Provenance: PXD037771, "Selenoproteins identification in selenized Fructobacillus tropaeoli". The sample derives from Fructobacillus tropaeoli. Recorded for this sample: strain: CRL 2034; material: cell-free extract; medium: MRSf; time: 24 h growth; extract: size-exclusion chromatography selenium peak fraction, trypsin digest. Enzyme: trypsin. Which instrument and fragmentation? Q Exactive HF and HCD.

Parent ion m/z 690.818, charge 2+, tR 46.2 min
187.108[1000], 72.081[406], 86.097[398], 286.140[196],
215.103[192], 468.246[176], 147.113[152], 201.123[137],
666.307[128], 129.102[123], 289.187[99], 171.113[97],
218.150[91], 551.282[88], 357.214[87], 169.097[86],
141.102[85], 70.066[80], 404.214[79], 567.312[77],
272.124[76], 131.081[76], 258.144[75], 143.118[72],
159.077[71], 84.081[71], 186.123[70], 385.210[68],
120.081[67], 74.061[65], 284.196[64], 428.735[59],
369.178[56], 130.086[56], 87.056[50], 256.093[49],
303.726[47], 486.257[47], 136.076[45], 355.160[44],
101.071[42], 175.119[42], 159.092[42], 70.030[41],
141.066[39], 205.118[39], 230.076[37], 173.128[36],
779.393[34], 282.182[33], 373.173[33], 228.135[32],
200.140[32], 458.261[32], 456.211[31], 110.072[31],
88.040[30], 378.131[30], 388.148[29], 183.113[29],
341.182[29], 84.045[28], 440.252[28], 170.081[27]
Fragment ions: 72.081 -> Imm-V | 74.061 -> Imm-T | 84.081 -> Imm-K-NH3 | 86.097 -> Imm-L/I | 87.056 -> Imm-N | 88.040 -> a1 | 120.081 -> Imm-F | 129.102 -> y1-H2O | 130.086 -> y1-NH3 | 131.081 -> int GT-CO | 141.066 -> int GT-H2O | 147.113 -> y1 | 159.077 -> int GT | 187.108 -> a2 | 200.140 -> y2-H2O | 201.123 -> y2-NH3 | 215.103 -> b2 | 218.150 -> y2 | 228.135 -> int NI | 230.076 -> int DN | 258.144 -> int VGT | 272.124 -> b3 | 289.187 -> y3 | 355.160 -> b4-H2O | 373.173 -> b4 | 378.131 -> int DFD | 388.148 -> int GTDN | 404.214 -> y4 | 551.282 -> y5 | 666.307 -> y6 | 779.393 -> y7
Sequence: N[+0.9840]VGTDNIDFDAAK 99%
Modified residues: deamidation on N1 | Theoretical neutral mass: 1379.6205 Da | Bond coverage: 10 of 12 | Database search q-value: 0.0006 | Species: Fructobacillus tropaeoli | Precursor neutral mass: 1379.621 Da